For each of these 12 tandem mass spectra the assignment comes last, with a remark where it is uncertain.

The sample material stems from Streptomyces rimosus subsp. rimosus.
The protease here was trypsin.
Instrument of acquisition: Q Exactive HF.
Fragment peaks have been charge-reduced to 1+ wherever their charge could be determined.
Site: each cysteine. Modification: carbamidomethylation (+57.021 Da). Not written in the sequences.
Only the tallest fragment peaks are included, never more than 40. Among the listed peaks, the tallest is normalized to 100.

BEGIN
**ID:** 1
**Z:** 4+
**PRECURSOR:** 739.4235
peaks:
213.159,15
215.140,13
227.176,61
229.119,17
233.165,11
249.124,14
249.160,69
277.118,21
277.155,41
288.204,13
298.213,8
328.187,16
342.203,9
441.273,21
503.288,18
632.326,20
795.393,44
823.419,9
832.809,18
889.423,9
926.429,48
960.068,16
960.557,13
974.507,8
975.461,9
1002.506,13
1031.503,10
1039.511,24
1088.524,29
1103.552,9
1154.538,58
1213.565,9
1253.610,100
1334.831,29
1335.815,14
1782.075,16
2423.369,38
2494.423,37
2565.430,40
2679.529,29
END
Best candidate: YLLAASFGNVHGVYKPGNVVLRPELLK [probable]
Fragment annotation:
mz,ion
1334.831,y12
1782.075,y16
960.068,y17 2+
2423.369,y22
2494.423,y23
2565.430,y24
277.155,b2
823.419,b8
249.160,a2
298.213,internal LLA

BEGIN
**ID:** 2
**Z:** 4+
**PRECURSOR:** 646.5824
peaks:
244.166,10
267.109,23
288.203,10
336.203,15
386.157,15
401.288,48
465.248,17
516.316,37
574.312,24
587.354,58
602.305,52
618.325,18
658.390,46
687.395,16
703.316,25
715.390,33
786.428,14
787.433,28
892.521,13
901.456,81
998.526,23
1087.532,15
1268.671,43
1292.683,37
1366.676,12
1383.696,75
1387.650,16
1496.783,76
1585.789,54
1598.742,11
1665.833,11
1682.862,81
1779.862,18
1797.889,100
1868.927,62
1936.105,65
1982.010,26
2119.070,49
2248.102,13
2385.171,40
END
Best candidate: VVHEHLADWLDRNPNEAADIIR [secure]
Fragment annotation:
mz,ion
288.203,y2
401.288,y3
516.316,y4
587.354,y5
658.390,y6
787.433,y7
998.526,y9
1268.671,y11
1383.696,y12
1496.783,y13
1797.889,y15
1868.927,y16
1982.010,y17
2119.070,y18
2248.102,y19
2385.171,y20
336.203,b3
465.248,b4
602.305,b5
715.390,b6
786.428,b7
901.456,b8
1087.532,b9
1585.789,b13
1366.676,y12-NH3
1779.862,b15-NH3
574.312,a5
687.395,a6
267.109,internal HE

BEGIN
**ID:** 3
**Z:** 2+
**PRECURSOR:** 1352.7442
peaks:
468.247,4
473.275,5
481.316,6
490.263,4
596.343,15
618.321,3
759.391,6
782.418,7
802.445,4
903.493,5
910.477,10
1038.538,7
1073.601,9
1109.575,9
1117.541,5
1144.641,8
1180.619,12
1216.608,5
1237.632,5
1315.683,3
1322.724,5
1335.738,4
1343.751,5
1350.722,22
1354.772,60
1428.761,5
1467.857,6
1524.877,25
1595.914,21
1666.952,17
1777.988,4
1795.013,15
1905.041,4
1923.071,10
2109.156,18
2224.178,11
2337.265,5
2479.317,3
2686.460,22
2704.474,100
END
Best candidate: KPAALDWQQAAGLPLAGLTALQSLDR [secure]
Fragment annotation:
mz,ion
490.263,y4
618.321,y5
802.445,y7
903.493,y8
1073.601,y10
1144.641,y11
1354.772,y13
1467.857,y14
1524.877,y15
1595.914,y16
1666.952,y17
1795.013,y18
1923.071,y19
2109.156,y20
2224.178,y21
2337.265,y22
2479.317,y24
481.316,b5
596.343,b6
782.418,b7
910.477,b8
1038.538,b9
1109.575,b10
1180.619,b11
1237.632,b12
1350.722,b13
1777.988,y18-NH3
1905.041,y19-H2O
1322.724,a13
1343.751,p-H2O 2+
2704.474,p
468.247,internal PAALD

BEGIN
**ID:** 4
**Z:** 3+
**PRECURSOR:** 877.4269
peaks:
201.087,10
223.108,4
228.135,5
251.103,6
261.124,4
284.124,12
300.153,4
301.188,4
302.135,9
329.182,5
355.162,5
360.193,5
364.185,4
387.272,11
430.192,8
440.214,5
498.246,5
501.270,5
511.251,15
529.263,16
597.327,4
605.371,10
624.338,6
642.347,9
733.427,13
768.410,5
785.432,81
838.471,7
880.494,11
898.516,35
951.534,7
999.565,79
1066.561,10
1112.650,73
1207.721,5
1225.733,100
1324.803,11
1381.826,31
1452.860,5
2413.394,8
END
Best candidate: SYLCTTPAEIDEALDAFGAPYVVK [probable]
Fragment annotation:
mz,ion
605.371,y5
733.427,y7
880.494,y8
951.534,y9
1066.561,y10
251.103,b2
364.185,b3
223.108,a2

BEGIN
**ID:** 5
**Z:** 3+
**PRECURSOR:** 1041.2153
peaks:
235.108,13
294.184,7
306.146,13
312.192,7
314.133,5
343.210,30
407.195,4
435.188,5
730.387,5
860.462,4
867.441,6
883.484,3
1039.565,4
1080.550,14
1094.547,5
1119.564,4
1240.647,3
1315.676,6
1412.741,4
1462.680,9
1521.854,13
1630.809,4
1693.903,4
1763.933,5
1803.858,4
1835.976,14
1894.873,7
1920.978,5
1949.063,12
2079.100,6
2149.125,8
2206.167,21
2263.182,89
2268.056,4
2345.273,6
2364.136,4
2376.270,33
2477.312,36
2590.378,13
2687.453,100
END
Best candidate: YAAEPLTLGGAEIAAGDVVLVSPGAANRDPAR [probable]
Fragment annotation:
mz,ion
343.210,y3
1521.854,y15
1693.903,y17
1835.976,y19
1949.063,y20
1039.565,y21 2+
2149.125,y22
2206.167,y23
2263.182,y24
2376.270,y25
2477.312,y26
2590.378,y27
2687.453,y28
235.108,b2
306.146,b3
435.188,b4
407.195,a4
294.184,internal PLT-H2O
312.192,internal PLT

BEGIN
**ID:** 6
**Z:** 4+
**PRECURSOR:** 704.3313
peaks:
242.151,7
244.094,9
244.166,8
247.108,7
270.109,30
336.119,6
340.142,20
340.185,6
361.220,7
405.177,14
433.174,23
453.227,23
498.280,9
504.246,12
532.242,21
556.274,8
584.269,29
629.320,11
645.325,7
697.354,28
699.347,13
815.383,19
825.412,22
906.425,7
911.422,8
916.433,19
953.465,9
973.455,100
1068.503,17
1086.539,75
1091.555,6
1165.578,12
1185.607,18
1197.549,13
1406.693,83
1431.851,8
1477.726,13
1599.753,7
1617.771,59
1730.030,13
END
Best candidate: AMHLMLQQDEPGDYVIGTGEMHSVR [secure]
Fragment annotation:
mz,ion
361.220,y3
498.280,y4
629.320,y5
815.383,y7
916.433,y8
973.455,y9
1086.539,y10
1185.607,y11
1617.771,y15
340.142,b3
453.227,b4
584.269,b5
697.354,b6
825.412,b7
953.465,b8
1068.503,b9
1197.549,b10
1599.753,y15-H2O
556.274,a5
242.151,internal LQ
244.094,internal QD
270.109,internal PGD
336.119,internal GDY
433.174,internal PGDY
532.242,internal PGDYV
645.325,internal PGDYVI

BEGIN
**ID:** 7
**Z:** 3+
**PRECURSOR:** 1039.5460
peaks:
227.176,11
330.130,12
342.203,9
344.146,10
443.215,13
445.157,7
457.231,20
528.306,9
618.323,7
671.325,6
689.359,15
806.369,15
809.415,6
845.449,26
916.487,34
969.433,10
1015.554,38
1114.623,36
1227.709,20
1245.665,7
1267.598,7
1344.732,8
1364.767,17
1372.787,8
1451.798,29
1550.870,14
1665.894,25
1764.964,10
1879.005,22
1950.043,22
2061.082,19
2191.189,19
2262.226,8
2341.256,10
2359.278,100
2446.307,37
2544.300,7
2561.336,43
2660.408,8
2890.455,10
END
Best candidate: LLDDVDSPALQANVDVSHLVVAGVAASEVGR [secure]
Fragment annotation:
mz,ion
618.323,y6
689.359,y7
845.449,y9
916.487,y10
1015.554,y11
1114.623,y12
1227.709,y13
1364.767,y14
1451.798,y15
1550.870,y16
1665.894,y17
1764.964,y18
1879.005,y19
1950.043,y20
2191.189,y22
2262.226,y23
2359.278,y24
2446.307,y25
2561.336,y26
2660.408,y27
2890.455,y29
227.176,b2
342.203,b3
457.231,b4
671.325,b6
2061.082,y21-NH3
2341.256,y24-H2O
2544.300,y26-NH3
330.130,internal DDV
344.146,internal LDD
443.215,internal LDDV
445.157,internal DDVD

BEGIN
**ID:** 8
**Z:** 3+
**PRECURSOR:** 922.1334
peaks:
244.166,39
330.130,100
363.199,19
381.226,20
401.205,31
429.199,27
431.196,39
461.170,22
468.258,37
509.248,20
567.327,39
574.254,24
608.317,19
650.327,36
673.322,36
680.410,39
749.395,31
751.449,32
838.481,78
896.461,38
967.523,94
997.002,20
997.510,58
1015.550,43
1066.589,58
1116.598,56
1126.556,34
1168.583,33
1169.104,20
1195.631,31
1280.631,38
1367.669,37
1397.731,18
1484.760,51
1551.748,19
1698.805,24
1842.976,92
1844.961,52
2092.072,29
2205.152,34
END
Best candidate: VDDVMLVSGHNISTTEVESALVSHPK [secure]
Fragment annotation:
mz,ion
244.166,y2
381.226,y3
468.258,y4
567.327,y5
680.410,y6
751.449,y7
838.481,y8
967.523,y9
1066.589,y10
1195.631,y11
1397.731,y13
1484.760,y14
997.002,y19 2+
2092.072,y20
2205.152,y21
330.130,b3
429.199,b4
673.322,b6
1280.631,b12
1367.669,b13
1698.805,b16
1551.748,b15-H2O
401.205,a4
461.170,internal DDVM

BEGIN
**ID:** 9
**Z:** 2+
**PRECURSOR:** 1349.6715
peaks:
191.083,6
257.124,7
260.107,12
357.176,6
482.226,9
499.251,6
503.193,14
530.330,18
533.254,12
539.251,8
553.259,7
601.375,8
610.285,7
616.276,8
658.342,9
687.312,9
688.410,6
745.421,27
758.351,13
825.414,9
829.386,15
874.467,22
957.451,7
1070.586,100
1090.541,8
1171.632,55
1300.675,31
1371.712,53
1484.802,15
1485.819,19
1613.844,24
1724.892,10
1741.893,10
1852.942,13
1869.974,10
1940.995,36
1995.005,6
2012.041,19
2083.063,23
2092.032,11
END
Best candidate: MQQDLAAAQQELAETPVEGSAGGGLVK [secure]
Fragment annotation:
mz,ion
530.330,y6
601.375,y7
688.410,y8
745.421,y9
874.467,y10
1070.586,y12
1171.632,y13
1300.675,y14
1371.712,y15
1484.802,y16
1613.844,y17
1741.893,y18
1869.974,y19
1940.995,y20
2012.041,y21
2083.063,y22
260.107,b2
503.193,b4
616.276,b5
687.312,b6
758.351,b7
829.386,b8
957.451,b9
1724.892,y18-NH3
1852.942,y19-NH3
1995.005,y21-NH3
257.124,internal QQ
357.176,internal QDL
499.251,internal QQEL

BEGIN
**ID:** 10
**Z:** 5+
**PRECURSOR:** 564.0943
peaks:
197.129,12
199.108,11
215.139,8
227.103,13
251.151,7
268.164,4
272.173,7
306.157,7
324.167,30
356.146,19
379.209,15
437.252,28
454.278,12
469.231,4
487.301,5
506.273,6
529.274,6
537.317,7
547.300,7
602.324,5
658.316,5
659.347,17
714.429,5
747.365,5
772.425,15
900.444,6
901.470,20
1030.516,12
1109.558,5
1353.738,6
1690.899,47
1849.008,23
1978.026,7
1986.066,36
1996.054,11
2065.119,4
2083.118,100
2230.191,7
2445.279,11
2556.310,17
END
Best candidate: ELEGASFPHGLPLDRPRPETLSGQGR [uncertain]
Fragment annotation:
mz,ion
1353.738,y12
1849.008,y17
1986.066,y18
2083.118,y19
2230.191,y20
2445.279,y23
2065.119,y19-H2O
2556.310,y24-H2O
215.139,a2
268.164,internal GLP

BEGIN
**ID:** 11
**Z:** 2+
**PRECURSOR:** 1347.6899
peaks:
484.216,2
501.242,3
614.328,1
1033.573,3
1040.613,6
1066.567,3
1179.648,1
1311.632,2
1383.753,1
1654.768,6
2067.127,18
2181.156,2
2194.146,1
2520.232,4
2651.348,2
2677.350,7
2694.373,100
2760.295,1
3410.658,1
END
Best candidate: ANQAEDGIAGLRDEVDTLIVIPNDR [probable]
Fragment annotation:
mz,ion
501.242,y4
614.328,y5
1040.613,y9
1383.753,y12
1033.573,y19 2+
2181.156,y20
1311.632,b13
1654.768,b16
2194.146,b21
484.216,y4-NH3
2694.373,p

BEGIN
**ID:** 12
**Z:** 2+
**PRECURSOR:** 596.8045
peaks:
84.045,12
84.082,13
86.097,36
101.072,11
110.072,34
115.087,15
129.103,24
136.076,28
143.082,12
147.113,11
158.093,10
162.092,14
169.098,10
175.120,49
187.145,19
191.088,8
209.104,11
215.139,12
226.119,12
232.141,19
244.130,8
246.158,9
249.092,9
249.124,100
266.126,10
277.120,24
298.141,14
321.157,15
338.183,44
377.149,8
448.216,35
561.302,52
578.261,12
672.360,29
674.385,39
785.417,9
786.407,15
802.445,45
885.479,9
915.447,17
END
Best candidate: AATM[Oxidation]QLLSEGR [secure]
Fragment annotation:
mz,ion
175.120,y1
232.141,y2
448.216,y4
561.302,y5
674.385,y6
802.445,y7
143.082,b2
244.130,b3
158.093,y1-NH3
785.417,y7-NH3
885.479,y8-CH4SO
226.119,b3-H2O
115.087,a2
377.149,internal TM[Oxidation]Q
84.045,immonium E-H2O
86.097,immonium L/I
101.072,immonium Q